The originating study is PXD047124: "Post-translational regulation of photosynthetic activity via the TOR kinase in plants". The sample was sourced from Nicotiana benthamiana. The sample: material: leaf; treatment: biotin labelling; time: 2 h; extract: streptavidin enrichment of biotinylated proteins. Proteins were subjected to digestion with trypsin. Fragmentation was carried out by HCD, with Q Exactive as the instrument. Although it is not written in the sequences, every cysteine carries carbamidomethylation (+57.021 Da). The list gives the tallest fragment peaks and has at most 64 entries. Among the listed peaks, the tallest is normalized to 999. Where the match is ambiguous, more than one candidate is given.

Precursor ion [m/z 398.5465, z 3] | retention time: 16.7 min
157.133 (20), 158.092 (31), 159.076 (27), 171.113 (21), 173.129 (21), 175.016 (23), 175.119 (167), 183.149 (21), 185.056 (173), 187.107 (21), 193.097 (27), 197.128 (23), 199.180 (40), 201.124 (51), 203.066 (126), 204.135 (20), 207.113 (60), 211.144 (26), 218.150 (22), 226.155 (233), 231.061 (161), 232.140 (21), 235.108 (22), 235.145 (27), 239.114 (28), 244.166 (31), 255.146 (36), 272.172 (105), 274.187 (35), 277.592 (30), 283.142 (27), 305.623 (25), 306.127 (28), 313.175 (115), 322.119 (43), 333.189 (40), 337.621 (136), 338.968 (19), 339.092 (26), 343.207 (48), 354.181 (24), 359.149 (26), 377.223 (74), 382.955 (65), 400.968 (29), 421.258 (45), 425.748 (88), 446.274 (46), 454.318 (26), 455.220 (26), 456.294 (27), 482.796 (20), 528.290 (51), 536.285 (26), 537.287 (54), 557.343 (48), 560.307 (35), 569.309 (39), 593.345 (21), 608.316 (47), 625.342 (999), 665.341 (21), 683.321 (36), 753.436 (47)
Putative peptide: DDLPKPGQAPR
How sure: 99%
Modified residues: none; Molecular formula: C51H84N16O17; Mass error: -2.0 ppm; Bond coverage: 8 of 10; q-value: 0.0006; From protein: 40S ribosomal protein S26 (LOC104236697, A0A1U7XA63); Residues: 106-116; Precursor neutral mass: 1192.618 Da; Order not fixed by the main ion series: G7-Q8
Fragment ions:
625.342 y6
226.155 int(PK)
175.119 y1
231.061 b2
203.066 a2
313.175 y6^2
272.172 y2
425.748 y8^2
377.223 y7^2
528.290 y5
343.207 y3
753.436 y7
608.316 y6-NH3
255.146 y2-NH3
158.092 y1-NH3
283.142 int(PGQ)
211.144 int(LP)
183.149 int(LP-CO)